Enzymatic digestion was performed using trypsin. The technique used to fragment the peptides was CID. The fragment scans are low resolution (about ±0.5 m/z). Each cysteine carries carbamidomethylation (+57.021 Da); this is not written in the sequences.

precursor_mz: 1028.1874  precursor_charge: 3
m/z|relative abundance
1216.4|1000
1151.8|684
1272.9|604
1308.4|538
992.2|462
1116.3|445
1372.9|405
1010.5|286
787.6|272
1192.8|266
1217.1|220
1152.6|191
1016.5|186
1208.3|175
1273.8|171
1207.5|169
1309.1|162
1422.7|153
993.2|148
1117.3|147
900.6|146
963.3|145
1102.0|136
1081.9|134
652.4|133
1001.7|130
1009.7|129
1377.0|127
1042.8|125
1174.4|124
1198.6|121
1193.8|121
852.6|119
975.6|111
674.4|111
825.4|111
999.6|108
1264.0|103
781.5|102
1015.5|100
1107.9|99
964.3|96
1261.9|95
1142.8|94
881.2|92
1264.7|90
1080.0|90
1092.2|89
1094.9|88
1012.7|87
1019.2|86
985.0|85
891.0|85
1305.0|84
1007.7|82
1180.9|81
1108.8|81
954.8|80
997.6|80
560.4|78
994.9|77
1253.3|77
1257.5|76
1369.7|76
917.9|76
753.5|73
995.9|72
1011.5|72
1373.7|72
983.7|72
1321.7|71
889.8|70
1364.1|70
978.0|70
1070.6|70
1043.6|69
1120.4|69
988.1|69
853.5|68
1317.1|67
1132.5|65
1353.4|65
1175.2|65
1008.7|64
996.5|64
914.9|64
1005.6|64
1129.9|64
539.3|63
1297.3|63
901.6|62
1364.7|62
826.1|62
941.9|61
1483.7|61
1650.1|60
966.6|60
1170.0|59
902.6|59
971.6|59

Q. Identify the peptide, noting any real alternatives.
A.
#1 [Gln->pyro-Glu]-QKVEALEAFTGFETNNKYEILNSLGQR [99%]

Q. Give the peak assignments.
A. 539.3 = b5; 560.4 = y5; 652.4 = b6; 674.4 = y6; 781.5 = b7; 787.6 = y7; 825.4 = y14^2 or b15^2; 852.6 = b8; 853.5 = b8+i; 900.6 = y8; 901.6 = y8+i; 992.2 = y17^2; 999.6 = b9; 1012.7 = y9-NH3; 1042.8 = y18^2; 1092.2 = b19^2; 1116.3 = y19^2; 1151.8 = y20^2; 1192.8 = y10; 1193.8 = y10+i; 1216.4 = y21^2; 1272.9 = y22^2; 1308.4 = y23^2; 1372.9 = y24^2; 1422.7 = y25^2; 1650.1 = y14

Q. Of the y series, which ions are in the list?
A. y5, y6, y7, y8, y10, y14, y17, y18, y19, y20, y21, y22, y23, y24 and y25.

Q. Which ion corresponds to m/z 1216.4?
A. Ion: y21^2. m/z: 1216.4. Corresponds to the last 21 residues (EAFTGFETNNKYEILNSLGQR), charge 2+.